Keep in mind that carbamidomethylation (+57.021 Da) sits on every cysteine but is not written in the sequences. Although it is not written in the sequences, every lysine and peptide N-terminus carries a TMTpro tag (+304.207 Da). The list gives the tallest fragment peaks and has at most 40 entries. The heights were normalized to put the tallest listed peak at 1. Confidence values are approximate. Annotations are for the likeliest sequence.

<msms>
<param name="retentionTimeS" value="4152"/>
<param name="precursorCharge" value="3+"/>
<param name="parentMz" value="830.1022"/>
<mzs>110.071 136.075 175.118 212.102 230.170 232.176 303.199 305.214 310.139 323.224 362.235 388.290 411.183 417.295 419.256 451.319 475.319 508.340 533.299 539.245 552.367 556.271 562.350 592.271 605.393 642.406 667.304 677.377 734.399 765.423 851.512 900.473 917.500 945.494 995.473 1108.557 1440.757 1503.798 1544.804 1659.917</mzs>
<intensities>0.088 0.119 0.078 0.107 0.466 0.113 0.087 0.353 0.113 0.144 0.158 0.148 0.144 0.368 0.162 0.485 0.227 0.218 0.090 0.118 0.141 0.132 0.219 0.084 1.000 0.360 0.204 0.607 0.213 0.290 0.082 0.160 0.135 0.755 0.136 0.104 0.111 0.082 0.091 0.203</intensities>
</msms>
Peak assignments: 451.319 y(1)+ +K | 508.340 y(2)+ +G | 605.393 y(3)+ +P | 303.199 y(3)++ | 765.423 y(4)+ +C | 1544.804 y(11)+ | 362.235 b(1)+ +G | 475.319 b(2)+ +I | 562.350 b(3)+ +S | 310.139 int. PPD | 411.183 int. PPDT | 539.245 int. PPDTQ | 667.304 int. PPDTQQ | 305.214 cleaved tag
Call: GISNGPNPPDTQQLCPGK - favoured

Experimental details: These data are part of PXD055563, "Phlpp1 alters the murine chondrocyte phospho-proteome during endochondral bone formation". Species: Mus musculus. Proteins were digested with trypsin. The instrument used was Orbitrap Fusion Lumos.